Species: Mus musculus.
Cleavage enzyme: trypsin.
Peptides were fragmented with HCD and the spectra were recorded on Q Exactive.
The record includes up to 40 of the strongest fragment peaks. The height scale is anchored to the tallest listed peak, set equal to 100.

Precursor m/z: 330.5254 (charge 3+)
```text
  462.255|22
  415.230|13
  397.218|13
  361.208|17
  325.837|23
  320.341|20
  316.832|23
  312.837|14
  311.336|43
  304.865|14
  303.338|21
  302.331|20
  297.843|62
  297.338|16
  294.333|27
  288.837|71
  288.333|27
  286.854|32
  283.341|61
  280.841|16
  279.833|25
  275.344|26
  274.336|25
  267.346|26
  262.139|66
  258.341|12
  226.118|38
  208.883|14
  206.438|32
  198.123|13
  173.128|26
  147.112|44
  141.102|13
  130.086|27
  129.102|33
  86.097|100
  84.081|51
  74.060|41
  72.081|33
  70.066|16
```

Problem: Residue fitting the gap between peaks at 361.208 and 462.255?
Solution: The difference is 101.047, which corresponds to threonine (T), residue mass 101.048.

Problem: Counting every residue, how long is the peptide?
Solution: Residue count: 9.

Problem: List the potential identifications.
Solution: NKATLTVDK
P(correct): 99%

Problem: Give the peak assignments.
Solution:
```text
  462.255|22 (y4)
  415.230|13 (b4)
  397.218|13 (b4-H2O)
  361.208|17 (y3)
  325.837|23 (none)
  320.341|20 (none)
  316.832|23 (none)
  312.837|14 (none)
  311.336|43 (none)
  304.865|14 (none)
  303.338|21 (none)
  302.331|20 (none)
  297.843|62 (none)
  297.338|16 (none)
  294.333|27 (none)
  288.837|71 (none)
  288.333|27 (none)
  286.854|32 (none)
  283.341|61 (none)
  280.841|16 (none)
  279.833|25 (none)
  275.344|26 (none)
  274.336|25 (none)
  267.346|26 (none)
  262.139|66 (y2)
  258.341|12 (none)
  226.118|38 (b2-NH3)
  208.883|14 (none)
  206.438|32 (none)
  198.123|13 (none)
  173.128|26 (none)
  147.112|44 (y1)
  141.102|13 (none)
  130.086|27 (y1-NH3)
  129.102|33 (y1-H2O)
  86.097|100 (immonium L/I)
  84.081|51 (immonium K-NH3)
  74.060|41 (y1^2+)
  72.081|33 (immonium V)
  70.066|16 (none)
```

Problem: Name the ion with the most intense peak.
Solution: m/z 86.097 is due to immonium L/I, that is, the immonium ion of leucine or isoleucine.

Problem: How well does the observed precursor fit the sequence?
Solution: The computed m/z is 330.5257; the error is therefore -0.9 ppm.